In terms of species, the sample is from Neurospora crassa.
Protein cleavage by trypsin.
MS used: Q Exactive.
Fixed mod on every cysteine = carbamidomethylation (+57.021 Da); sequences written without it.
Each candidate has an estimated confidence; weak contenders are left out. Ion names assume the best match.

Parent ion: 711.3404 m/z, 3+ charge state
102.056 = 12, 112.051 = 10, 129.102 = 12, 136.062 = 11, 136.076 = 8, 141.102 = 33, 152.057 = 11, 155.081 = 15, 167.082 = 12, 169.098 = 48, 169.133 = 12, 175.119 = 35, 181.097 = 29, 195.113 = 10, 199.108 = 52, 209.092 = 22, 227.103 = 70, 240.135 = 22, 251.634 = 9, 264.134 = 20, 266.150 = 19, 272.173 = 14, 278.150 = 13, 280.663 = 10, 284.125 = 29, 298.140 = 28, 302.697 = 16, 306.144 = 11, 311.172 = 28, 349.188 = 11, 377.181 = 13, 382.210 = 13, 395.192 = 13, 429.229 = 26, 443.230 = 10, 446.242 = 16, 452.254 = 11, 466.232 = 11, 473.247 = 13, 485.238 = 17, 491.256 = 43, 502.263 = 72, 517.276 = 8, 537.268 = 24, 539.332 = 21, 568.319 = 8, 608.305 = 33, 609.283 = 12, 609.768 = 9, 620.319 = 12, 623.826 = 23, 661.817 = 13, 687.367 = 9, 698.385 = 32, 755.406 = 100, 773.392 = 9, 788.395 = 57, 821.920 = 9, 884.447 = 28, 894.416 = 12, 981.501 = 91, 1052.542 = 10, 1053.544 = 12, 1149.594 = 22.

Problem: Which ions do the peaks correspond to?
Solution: 102.056: immonium E | 141.102: a2 | 155.081: GP internal | 169.098: b2 | 175.119: y1 | 181.097: PT-H2O internal | 195.113: PP internal | 199.108: PT internal | 209.092: PE-H2O internal | 227.103: PE internal | 240.135: PAA internal | 251.634: y4++ | 266.150: PPA internal | 284.125: PEG internal | 298.140: b3 | 311.172: PAAA internal | 377.181: b4-H2O | 395.192: b4 | 466.232: b5 | 485.238: y4-NH3 | 491.256: y9++ | 502.263: y4 | 537.268: b6 | 608.305: b7 | 623.826: y12++ | 698.385: y6 | 755.406: y7 | 788.395: b9-H3PO4 | 884.447: y8 | 981.501: y9 | 1052.542: y10 | 1053.544: b12-H3PO4 | 1149.594: y11

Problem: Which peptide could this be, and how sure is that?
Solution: APEPAAAPT[+79.9663]PPAPEGPVPTER [0.99]

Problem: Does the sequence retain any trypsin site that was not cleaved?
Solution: Missed sites: 0.

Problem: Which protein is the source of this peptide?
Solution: Chromatin remodeling complex subunit (NCU08840, Q7S8X5), residues 491 to 511.

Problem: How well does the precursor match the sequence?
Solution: Using the theoretical m/z of 711.3402, one obtains an error of +0.3 ppm.

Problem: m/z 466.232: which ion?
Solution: Assignment for m/z 466.232: b5, i.e. the first 5 residues (APEPA), charge 1+.